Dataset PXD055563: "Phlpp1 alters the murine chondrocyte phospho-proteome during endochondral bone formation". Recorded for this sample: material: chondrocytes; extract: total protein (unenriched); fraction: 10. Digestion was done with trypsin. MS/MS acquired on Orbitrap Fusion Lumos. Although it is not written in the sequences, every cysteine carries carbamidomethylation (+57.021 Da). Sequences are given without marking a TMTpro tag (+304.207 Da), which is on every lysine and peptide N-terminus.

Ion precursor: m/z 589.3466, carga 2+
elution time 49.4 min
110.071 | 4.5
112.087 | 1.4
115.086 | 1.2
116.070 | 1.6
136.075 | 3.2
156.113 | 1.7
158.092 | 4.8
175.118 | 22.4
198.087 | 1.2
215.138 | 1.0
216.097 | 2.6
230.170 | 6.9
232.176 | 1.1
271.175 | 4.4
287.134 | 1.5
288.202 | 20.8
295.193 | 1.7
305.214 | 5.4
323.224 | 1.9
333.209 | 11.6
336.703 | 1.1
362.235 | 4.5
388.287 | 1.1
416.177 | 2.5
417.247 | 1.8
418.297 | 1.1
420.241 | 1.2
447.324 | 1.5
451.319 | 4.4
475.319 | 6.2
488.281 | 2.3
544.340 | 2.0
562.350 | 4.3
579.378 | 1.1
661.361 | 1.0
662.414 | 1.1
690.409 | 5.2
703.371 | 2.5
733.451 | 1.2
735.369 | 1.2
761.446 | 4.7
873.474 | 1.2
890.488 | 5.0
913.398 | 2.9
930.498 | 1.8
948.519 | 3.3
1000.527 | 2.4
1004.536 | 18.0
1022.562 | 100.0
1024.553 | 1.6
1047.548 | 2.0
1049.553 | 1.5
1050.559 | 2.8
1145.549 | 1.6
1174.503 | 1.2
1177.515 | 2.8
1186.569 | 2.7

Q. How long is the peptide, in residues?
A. It has 8 residues.

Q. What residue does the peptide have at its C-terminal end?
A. The residue is arginine (R).

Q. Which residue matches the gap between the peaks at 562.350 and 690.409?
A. Peak-to-peak difference 128.059; matches glutamine (Q), residue mass 128.059.

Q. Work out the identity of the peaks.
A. y1 (175.118), y2 (288.202), y3 (417.247), y4 (488.281), y6 (703.371), b1 (362.235), b2 (475.319), b3 (562.350), b4 (690.409), b5 (761.446), b6 (890.488), y1-17 (158.092), y2-17 (271.175), b3-18 (544.340), a2 (447.324), a4 (662.414), a5 (733.451), int SQA (287.134), int SQAE (416.177), Imm-R-17 (112.087), whole tag (305.214)

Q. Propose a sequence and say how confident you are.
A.
* GISQAEIR: firm, 99%

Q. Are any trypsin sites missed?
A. No missed cleavages.

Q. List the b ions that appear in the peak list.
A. b1, b2, b3, b4, b5 and b6.

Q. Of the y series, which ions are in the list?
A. y1, y2, y3, y4 and y6.